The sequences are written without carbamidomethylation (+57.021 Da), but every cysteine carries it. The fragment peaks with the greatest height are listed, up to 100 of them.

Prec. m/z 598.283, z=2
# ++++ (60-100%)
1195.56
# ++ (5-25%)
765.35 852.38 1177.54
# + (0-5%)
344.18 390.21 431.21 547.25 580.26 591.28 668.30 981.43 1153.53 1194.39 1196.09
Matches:
- K[hydroxyisobutyryl]ESPDYSQR (prob. 90%)
Modified residues: hydroxyisobutyrylation on K1
Formula: C50H78N14O20
Monoisotopic mass: 1194.5517 Da
Intensity explained: 89%
Backbone bonds with an ion: 5 of 8
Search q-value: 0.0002
From protein: Cysteine sulfinic acid decarboxylase (Csad, Q9DBE0)
Protein positions: 425-433
Residues whose order the peaks leave open: D5-Y6, S7-R9
Fragment matches: 390.21: y3 | 668.30: y5 | 765.35: y6 | 852.38: y7 | 981.43: y8 | 344.18: b2 | 431.21: b3 | 1195.56: precursor

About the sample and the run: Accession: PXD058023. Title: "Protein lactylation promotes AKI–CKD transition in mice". Taxonomy: Mus musculus. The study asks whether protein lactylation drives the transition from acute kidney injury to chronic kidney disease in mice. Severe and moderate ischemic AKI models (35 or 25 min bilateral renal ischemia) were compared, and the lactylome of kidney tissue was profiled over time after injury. Experimental condition: material: kidney. Cleavage enzyme: trypsin. Instrument = timsTOF Pro. The peak lists were processed by MaxQuant, which moves fragments of known charge to their 1+ m/z.